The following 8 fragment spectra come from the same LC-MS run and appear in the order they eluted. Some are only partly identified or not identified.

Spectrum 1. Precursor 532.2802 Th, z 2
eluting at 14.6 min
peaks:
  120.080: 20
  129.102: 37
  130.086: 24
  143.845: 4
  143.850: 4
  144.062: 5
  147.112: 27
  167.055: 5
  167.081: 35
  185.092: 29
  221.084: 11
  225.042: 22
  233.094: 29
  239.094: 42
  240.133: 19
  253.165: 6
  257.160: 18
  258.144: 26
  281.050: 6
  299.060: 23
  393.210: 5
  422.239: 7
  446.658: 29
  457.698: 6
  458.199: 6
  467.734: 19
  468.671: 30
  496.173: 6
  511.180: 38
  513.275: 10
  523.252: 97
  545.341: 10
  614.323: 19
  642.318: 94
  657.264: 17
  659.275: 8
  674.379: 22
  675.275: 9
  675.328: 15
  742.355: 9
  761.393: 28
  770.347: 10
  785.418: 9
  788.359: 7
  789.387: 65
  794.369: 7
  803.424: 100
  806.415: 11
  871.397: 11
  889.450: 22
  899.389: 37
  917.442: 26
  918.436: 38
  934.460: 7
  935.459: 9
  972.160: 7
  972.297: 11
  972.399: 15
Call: IRNEEFQK
Probability correct: 0.80
Could also be: other, probability 0.20
Annotated peaks:
| m/z | ion |
|---|---|
| 642.318 | b5 |
| 789.387 | b6 |
| 129.102 | y1-H2O |
| 761.393 | a6 |
| 147.112 | y1 |
| 258.144 | y2-NH3 |
| 917.442 | b7 |
| 130.086 | y1-NH3 |
| 889.450 | a7 |
| 120.080 | imm F |
| 614.323 | a5 |
| 257.160 | y2-H2O |
| 513.275 | b4 |
| 794.369 | y6 |
| 422.239 | y3 |
| 253.165 | b2-NH3 |
Further peaks fit a co-eluting peptide: EMEERIEK, charge 2, m/z 532.26; its peaks: y4 545.341, y5 674.379, b5 675.275, b6 788.359, y6 803.424, y7 934.460

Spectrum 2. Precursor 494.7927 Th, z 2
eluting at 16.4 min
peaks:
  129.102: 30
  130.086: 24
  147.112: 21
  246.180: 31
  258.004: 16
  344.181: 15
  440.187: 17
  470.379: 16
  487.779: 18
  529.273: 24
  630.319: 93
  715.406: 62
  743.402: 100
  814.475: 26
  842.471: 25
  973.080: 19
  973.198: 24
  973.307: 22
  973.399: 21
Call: RSVGETIVK
Probability correct: 0.85
Could also be: other, probability 0.15
Annotated peaks:
| m/z | ion |
|---|---|
| 743.402 | b7 |
| 630.319 | b6 |
| 715.406 | a7 |
| 246.180 | y2 |
| 129.102 | y1-H2O |
| 814.475 | a8 |
| 842.471 | b8 |
| 529.273 | b5 |
| 130.086 | y1-NH3 |
| 147.112 | y1 |
| 344.181 | int(ETI) |

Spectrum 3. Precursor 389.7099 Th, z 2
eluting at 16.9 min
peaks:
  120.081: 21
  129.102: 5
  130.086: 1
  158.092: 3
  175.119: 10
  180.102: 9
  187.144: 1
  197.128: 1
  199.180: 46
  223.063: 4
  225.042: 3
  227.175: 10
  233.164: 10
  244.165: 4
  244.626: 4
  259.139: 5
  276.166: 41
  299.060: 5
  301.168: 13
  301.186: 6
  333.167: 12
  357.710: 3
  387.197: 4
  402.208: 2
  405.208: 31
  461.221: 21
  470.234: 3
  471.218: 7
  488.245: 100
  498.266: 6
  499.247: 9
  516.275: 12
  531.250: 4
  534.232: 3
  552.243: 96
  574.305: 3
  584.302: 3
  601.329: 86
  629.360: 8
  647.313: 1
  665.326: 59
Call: unidentified

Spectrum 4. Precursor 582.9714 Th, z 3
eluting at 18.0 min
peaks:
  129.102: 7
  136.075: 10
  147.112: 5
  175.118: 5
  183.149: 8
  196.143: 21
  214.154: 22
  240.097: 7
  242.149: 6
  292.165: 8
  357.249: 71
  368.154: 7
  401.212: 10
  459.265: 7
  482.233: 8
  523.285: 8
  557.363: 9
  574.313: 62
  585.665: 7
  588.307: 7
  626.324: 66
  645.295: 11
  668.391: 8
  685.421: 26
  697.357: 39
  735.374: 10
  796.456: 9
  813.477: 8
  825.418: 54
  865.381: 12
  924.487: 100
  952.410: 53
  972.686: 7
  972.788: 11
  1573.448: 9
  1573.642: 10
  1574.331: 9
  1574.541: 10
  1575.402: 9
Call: YKEEQQQQQSIPIK
Probability correct: 0.90
Could also be: none
Annotated peaks:
| m/z | ion |
|---|---|
| 357.249 | y3 |
| 685.421 | y6 |
| 136.075 | imm Y |
| 796.456 | y7-NH3 |
| 557.363 | y5 |
| 668.391 | y6-NH3 |
| 292.165 | b2 |
| 813.477 | y7 |
| 129.102 | y1-H2O |
| 147.112 | y1 |
Further peaks fit a co-eluting peptide: QIVQAPQPER, charge 2, m/z 583.32; its peaks: y1 175.118, b2 242.149, y3 401.212, y5 626.324, y6 697.357, y7 825.418, y8 924.487

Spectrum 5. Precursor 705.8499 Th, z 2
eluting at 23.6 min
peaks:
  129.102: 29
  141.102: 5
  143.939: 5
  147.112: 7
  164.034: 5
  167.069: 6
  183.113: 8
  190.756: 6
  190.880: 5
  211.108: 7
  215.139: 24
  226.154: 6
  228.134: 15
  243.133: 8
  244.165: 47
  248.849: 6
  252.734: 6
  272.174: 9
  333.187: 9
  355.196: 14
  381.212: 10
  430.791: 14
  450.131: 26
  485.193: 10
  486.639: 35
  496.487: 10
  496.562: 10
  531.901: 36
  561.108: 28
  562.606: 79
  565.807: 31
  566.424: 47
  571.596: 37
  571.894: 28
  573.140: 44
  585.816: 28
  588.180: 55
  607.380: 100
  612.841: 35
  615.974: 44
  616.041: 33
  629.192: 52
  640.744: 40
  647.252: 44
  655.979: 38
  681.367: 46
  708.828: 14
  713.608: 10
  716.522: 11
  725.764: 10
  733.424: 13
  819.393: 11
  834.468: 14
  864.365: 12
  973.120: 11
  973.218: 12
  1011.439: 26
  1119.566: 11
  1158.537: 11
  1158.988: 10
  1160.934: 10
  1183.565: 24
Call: INSDM[Oxidation]TFTLQPK
Probability correct: 0.90
Could also be: none
Annotated peaks:
| m/z | ion |
|---|---|
| 244.165 | y2 |
| 129.102 | y1-H2O |
| 1183.565 | y10 |
| 228.134 | b2 |
| 834.468 | y7 |
| 355.196 | y3-NH3 |
| 733.424 | y6 |
| 1119.566 | y10-CH4SO |
| 147.112 | y1 |
| 211.108 | b2-NH3 |
| 226.154 | y2-H2O |

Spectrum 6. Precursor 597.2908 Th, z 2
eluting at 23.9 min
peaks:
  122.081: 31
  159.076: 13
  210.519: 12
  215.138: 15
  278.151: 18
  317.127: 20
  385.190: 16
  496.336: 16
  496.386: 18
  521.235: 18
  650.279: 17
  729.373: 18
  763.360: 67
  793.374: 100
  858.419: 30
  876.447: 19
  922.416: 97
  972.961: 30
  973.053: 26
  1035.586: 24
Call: QGMILEQDMK via the M+1 peak
Probability correct: 0.90
Could also be: none
Annotated peaks:
| m/z | ion |
|---|---|
| 763.360 | y6 |
| 317.127 | b3 |
| 876.447 | y7 |
| 521.235 | y4 |
| 278.151 | y2 |
| 650.279 | y5 |

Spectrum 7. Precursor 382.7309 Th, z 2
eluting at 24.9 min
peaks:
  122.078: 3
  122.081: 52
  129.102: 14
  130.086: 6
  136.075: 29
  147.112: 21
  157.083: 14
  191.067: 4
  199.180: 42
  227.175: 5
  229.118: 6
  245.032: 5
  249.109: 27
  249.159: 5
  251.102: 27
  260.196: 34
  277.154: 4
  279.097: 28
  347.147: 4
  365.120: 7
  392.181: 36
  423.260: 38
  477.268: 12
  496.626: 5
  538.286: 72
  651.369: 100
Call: unassigned

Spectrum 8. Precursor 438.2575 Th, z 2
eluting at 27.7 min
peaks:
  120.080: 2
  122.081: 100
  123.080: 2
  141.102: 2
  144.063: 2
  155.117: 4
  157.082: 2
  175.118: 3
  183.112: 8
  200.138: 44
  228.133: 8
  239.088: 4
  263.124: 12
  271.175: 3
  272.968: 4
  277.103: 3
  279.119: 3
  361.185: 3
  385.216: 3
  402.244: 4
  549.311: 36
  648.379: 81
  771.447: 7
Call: NIVFNLR
Probability correct: 0.85
Could also be: other, probability 0.15
Annotated peaks:
| m/z | ion |
|---|---|
| 648.379 | y5 |
| 200.138 | a2 |
| 549.311 | y4 |
| 228.133 | b2 |
| 402.244 | y3 |
| 361.185 | int(VFN) |
| 175.118 | y1 |
| 385.216 | y3-NH3 |
| 271.175 | y2-NH3 |
| 120.080 | imm F |

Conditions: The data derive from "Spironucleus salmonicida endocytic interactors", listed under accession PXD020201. The sample is from Spironucleus salmonicida. The study looks at the endocytic system of Giardia lamblia and related metamonads, including clathrin heavy chain (CHC) and light chain across lineages. For Spironucleus salmonicida, HA-tagged CHC interactors were identified by native (non-cross-linked) co-immunoprecipitation, with co-IPs from non-transgenic wild-type parasites as controls. Native anti-HA co-immunoprecipitation from wild-type and HA-CHC transgenic S. salmonicida trophozoites without cross-linking; SDS-PAGE, Instant blue staining, in-gel trypsin digestion; label-free LC-MS/MS on Orbitrap Fusion Lumos; Scaffold spectral-count filtering. Experimental condition: extract: native anti-HA co-immunoprecipitation eluate. Proteins were proteolysed with trypsin. The data come from Orbitrap Fusion Lumos.